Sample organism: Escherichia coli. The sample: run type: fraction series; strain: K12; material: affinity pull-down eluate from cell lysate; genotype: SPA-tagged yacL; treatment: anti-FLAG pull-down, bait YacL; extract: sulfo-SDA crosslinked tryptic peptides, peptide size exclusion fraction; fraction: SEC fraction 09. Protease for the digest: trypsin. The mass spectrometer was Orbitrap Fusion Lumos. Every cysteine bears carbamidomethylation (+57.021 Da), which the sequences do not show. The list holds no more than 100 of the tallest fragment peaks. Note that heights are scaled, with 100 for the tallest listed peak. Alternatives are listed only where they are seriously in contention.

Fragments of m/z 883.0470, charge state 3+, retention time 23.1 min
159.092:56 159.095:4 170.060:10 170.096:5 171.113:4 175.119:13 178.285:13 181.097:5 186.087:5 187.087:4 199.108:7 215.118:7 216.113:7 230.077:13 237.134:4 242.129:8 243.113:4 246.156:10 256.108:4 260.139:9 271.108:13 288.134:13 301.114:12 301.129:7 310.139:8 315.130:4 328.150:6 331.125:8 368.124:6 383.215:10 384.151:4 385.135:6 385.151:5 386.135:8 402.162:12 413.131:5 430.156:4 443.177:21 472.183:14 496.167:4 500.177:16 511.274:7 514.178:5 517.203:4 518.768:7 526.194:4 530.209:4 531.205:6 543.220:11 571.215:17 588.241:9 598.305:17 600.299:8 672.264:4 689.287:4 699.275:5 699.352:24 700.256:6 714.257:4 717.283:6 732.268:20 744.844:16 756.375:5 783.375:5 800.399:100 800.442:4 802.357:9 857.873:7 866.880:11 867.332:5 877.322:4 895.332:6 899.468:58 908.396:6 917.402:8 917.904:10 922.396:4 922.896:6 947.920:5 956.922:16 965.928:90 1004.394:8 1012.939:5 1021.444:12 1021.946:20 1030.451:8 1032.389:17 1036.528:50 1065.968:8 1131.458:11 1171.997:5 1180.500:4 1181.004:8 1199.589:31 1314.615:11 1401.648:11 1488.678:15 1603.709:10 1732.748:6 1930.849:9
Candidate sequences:
1. WTDNAEPTEDSSDYHVTTSQHAR, probability 99%
Modifications: none
Formula: C110H159N33O44
Backbone bonds with an ion: 20 of 22
Protein match: Translation initiation factor IF-2 (infB, P0A706)
Location: 215-237
Protein's organism: Escherichia coli
Precursor neutral mass: 2646.119 Da
What each peak is: [(175.119, "y1 +R"), (246.156, "y2 +A"), (383.215, "y3 +H"), (511.274, "y4 +Q"), (598.305, "y5 +S"), (699.352, "y6 +T"), (800.399, "y7 +T"), (899.468, "y8 +V"), (1036.528, "y9 +H"), (518.768, "y9++"), (1199.589, "y10 +Y"), (600.299, "y10++"), (1314.615, "y11 +D"), (1401.648, "y12 +S"), (1488.678, "y13 +S"), (744.844, "y13++"), (1603.709, "y14 +D"), (802.357, "y14++"), (1732.748, "y15 +E"), (866.880, "y15++"), (917.402, "y16++ +T"), (1930.849, "y17 +P"), (965.928, "y17++"), (1030.451, "y18++ +E"), (1065.968, "y19++ +A"), (1180.500, "y21++ +DN"), (288.134, "b2 +WT"), (517.203, "b4 +DN"), (588.241, "b5 +A"), (717.283, "b6 +E"), (783.375, "y7-NH3"), (857.873, "y15-H2O++"), (908.396, "y16-H2O++"), (956.922, "y17-H2O++"), (1021.444, "y18-H2O++"), (1171.997, "y21-NH3++"), (385.151, "b3-H2O"), (500.177, "b4-NH3"), (571.215, "b5-NH3"), (699.275, "b6-H2O"), (700.256, "b6-NH3"), (260.139, "a2"), (689.287, "a6"), (171.113, "int. PT-CO"), (181.097, "int. PT-H2O"), (186.087, "int. NA"), (199.108, "int. PT"), (230.077, "int. DN"), (237.134, "int. HV"), (301.114, "int. DNA"), (301.129, "int. YH"), (310.139, "int. EPT-H2O"), (315.130, "int. NAE"), (328.150, "int. EPT"), (331.125, "int. TDN"), (402.162, "int. TDNA"), (430.156, "int. DNAE"), (443.177, "int. PTED"), (530.209, "int. PTEDS"), (159.092, "imm(W)"), (917.904, "y16++ 13C"), (1021.946, "y18-H2O++ 13C"), (1181.004, "y21++ 13C")]